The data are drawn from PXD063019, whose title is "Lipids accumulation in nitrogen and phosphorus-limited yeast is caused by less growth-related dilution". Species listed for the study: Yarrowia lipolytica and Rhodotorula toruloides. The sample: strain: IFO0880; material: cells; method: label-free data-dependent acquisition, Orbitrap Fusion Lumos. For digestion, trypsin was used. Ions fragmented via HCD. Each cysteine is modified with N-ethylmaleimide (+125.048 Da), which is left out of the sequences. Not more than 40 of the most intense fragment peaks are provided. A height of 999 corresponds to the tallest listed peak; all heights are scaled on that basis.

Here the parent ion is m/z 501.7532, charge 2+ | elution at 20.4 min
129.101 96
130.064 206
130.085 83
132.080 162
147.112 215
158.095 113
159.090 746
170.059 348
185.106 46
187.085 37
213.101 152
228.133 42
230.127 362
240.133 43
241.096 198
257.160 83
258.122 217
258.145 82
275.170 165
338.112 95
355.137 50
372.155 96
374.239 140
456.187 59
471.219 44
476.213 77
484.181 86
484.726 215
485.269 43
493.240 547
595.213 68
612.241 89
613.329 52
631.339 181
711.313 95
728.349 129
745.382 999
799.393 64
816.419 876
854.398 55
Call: WANEQVQK
Match confidence: 0.99
Modifications: none
Calculated mass: 1001.4930 Da
Precursor error: -1.2 ppm
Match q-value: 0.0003
Precursor neutral mass: 1001.492 Da
Residues whose order the peaks leave open: E4-Q5
Labelled peaks:
129.101 96 y1-H2O
130.064 206 ?
130.085 83 y1-NH3
132.080 162 ?
147.112 215 y1
158.095 113 ?
159.090 746 imm W
170.059 348 ?
185.106 46 ?
187.085 37 ?
213.101 152 ?
228.133 42 internal-QV
230.127 362 a2
240.133 43 ?
241.096 198 ?
257.160 83 y2-H2O
258.122 217 b2
258.145 82 y2-NH3
275.170 165 y2
338.112 95 ?
355.137 50 b3-NH3
372.155 96 ?
374.239 140 y3
456.187 59 ?
471.219 44 internal-NEQV
476.213 77 ?
484.181 86 b4-NH3
484.726 215 ?
485.269 43 y4-NH3
493.240 547 prec-NH3^2+
595.213 68 ?
612.241 89 b5-NH3
613.329 52 y5-H2O
631.339 181 y5
711.313 95 b6-NH3
728.349 129 ?
745.382 999 y6
799.393 64 y7-NH3
816.419 876 y7
854.398 55 ?